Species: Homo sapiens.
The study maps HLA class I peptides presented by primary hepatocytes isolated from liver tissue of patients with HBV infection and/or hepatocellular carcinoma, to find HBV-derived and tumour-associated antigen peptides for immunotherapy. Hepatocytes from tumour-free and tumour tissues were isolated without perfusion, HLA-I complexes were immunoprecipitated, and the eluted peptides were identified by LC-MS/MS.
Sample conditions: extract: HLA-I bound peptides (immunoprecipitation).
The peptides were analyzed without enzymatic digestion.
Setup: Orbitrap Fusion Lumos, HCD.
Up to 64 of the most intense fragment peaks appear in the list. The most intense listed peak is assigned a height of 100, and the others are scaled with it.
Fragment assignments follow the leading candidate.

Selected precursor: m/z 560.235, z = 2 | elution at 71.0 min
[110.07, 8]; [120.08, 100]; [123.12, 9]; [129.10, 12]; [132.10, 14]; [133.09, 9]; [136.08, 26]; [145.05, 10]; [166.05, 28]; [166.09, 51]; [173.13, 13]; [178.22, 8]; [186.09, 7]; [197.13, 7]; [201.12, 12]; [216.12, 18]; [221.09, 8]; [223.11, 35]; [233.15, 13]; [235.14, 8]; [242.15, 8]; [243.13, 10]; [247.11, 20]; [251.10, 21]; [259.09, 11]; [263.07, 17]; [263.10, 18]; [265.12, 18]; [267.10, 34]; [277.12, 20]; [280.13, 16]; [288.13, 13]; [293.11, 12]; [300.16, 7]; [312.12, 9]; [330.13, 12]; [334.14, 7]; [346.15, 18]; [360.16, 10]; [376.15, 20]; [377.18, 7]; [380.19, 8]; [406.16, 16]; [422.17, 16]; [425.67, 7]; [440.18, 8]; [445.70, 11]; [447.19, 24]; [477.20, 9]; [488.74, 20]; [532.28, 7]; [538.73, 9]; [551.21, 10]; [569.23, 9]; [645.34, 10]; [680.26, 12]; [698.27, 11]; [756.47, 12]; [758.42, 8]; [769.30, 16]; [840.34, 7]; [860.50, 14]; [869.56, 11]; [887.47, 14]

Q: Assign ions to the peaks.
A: 120.08 is immonium F, 166.09 is y1, 136.08 is immonium Y, 265.12 is a2, 263.10 is y2-NH3, 406.16 is int FEE, 280.13 is y2, 422.17 is b3-H2O, 769.30 is b6, 330.13 is int EEA, 293.11 is b2, 680.26 is b5-H2O, 698.27 is b5, 551.21 is b4-H2O, 569.23 is b4, 477.20 is int FEEA, 312.12 is int EEA-H2O, 440.18 is b3, 334.14 is y3-NH3, 840.34 is b7

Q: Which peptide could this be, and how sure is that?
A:
- EYFEEAANF [confident, 99%]

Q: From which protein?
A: Bile acid-CoA:amino acid N-acyltransferase (BAAT, Q14032), residues 209 to 217.